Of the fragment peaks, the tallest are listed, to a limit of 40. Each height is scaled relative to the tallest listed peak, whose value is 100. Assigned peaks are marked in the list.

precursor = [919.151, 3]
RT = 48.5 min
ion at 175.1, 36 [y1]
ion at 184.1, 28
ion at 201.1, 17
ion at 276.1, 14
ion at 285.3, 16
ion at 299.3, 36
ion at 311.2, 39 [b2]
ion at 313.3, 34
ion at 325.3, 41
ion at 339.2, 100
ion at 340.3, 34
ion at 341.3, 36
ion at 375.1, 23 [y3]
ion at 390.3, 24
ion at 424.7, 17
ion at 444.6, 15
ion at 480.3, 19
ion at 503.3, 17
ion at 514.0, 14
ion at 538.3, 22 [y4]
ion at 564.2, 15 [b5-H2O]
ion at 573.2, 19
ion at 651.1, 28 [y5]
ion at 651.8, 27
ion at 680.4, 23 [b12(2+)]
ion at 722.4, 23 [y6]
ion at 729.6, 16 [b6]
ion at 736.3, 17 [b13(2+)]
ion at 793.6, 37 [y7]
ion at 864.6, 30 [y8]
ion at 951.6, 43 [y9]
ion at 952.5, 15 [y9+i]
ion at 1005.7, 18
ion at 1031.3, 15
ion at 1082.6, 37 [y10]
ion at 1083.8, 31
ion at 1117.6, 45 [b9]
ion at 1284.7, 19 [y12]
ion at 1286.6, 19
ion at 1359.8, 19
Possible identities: {"FYITGFFQILAGLCVMSAAAIYTVR": "99%"}
Modified residues: none
Molecular formula: C131H199N29O32S2
Calculated mass: 2754.4277 Da
Matched intensity: 43%
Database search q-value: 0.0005
Protein match: Peripheral myelin protein 22 (Pmp22, P16646)
Residues: 96-120
Taxon: Mus musculus
Measured neutral mass: 2754.431 Da

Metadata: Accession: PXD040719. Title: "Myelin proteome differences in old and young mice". The origin of the sample is Mus musculus. The sample: strain: C57BL/6J; material: sciatic nerve myelin fraction (pooled nerves); extract: myelin isolated by sucrose gradient ultracentrifugation. Protease: trypsin. Acquisition details: instrument Orbitrap Fusion Lumos, fragmentation HCD. Fragment tolerance: 0.5 m/z.